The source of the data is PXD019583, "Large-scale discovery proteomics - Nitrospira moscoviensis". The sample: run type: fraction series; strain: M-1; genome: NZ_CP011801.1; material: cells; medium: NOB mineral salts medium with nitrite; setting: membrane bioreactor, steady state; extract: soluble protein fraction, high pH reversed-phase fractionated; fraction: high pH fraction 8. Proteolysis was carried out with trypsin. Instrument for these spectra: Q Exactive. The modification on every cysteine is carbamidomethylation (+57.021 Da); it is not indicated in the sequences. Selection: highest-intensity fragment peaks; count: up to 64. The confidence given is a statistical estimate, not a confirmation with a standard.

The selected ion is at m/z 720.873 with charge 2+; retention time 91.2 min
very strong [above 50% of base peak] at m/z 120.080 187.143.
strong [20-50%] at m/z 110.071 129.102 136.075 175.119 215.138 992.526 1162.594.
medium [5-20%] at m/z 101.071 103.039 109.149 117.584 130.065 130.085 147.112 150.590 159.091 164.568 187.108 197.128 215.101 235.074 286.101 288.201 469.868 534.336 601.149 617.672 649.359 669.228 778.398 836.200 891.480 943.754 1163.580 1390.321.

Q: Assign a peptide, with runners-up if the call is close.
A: TISM[Oxidation]TLEDVFLR - 99%

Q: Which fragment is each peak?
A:
ion	m/z
imm. F	120.080
y1+	175.119
a2+	187.143
b2-H2O+	197.128
int(DV)	215.101
b2+	215.138
int(SM[Oxidation])	235.074
y2+	288.201
y4+	534.336
y5+	649.359
y6+	778.398
y7+	891.480
y8+	992.526
y10-CH4SO+	1162.594

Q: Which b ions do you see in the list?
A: b2.